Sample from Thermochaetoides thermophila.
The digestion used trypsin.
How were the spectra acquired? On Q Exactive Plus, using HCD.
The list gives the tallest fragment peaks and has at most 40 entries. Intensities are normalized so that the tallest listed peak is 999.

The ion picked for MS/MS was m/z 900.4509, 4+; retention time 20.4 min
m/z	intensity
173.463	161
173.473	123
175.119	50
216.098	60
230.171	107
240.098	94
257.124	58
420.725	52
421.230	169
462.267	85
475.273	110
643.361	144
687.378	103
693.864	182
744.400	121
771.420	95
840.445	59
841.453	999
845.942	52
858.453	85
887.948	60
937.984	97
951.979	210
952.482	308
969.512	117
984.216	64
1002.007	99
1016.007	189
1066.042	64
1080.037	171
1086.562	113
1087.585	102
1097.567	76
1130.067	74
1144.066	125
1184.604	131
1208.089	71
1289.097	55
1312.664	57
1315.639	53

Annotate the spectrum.
175.119: y1 | 462.267: y4 | 687.378: y6 | 744.400: y7 | 841.453: y8 | 421.230: y8(2+) | 969.512: y9 | 1097.567: y10 | 1184.604: y11 | 1312.664: y12 | 475.273: b3 | 643.361: b5 | 771.420: b6 | 858.453: b7 | 1086.562: b9 | 693.864: b12(2+) | 887.948: b16(2+) | 951.979: b17(2+) | 1016.007: b18(2+) | 1080.037: b19(2+) | 1144.066: b20(2+) | 1208.089: b21(2+) | 1315.639: b23(2+) | 952.482: y9-17 | 840.445: b7-18 | 216.098: QS internal | 257.124: QQ internal | 230.171: cleaved tag

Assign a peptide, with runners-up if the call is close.
[+229.1629]-TGSPAQSIDSGRPSFGQQQQQSQQPGPQSSLR (almost certain, 99%)

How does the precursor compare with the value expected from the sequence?
The error is +0.6 ppm relative to the theoretical m/z of 900.4504.

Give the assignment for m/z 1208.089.
m/z 1208.089 is labelled b21(2+), which refers to the first 21 residues (TGSPAQSIDSGRPSFGQQQQQ), charge 2+.

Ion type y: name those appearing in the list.
y1, y4, y6, y7, y8, y9, y10, y11 and y12.

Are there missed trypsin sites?
Zero.